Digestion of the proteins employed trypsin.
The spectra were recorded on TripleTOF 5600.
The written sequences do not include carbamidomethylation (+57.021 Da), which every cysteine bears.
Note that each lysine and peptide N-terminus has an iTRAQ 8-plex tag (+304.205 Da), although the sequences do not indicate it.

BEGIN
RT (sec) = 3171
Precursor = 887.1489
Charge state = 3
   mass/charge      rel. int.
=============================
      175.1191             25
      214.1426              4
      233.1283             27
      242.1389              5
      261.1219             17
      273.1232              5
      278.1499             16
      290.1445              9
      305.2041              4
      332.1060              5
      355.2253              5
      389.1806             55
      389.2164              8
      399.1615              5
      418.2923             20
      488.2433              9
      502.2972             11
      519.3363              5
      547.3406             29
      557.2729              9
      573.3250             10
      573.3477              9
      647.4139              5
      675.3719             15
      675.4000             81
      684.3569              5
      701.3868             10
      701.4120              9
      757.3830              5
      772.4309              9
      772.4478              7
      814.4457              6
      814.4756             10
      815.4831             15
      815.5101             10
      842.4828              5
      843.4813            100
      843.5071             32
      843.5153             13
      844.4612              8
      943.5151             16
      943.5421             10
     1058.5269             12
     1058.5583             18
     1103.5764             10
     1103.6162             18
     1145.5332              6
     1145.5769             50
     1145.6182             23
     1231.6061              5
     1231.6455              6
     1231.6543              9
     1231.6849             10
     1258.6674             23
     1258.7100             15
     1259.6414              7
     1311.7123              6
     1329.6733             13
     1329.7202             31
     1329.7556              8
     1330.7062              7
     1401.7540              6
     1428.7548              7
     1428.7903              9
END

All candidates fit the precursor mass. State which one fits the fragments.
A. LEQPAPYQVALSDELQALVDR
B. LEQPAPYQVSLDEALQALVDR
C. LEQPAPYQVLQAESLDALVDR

A: LEQPAPYQVALSDELQALVDR. The b and y ions that match come to 22 for A, 17 for B and 15 for C.

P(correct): 0.99
Assignments: 175.1191 y1, 233.1283 internal PY-CO, 261.1219 internal PY, 273.1232 y2-NH3, 290.1445 y2, 332.1060 internal SDE, 389.1806 internal PYQ, 389.2164 y3, 418.2923 b1, 502.2972 y4, 519.3363 a2, 547.3406 b2, 557.2729 internal PAPYQ, 573.3250 y5, 647.4139 a3, 675.4000 b3, 684.3569 y6-NH3, 701.3868 y6, 772.4478 b4, 814.4756 y7, 843.4813 b5, 943.5151 y8, 1058.5583 y9, 1103.6162 b7, 1145.5769 y10, 1231.6543 b8, 1258.6674 y11, 1311.7123 y12-H2O, 1329.7202 y12, 1330.7062 b9, 1401.7540 b10, 1428.7548 y13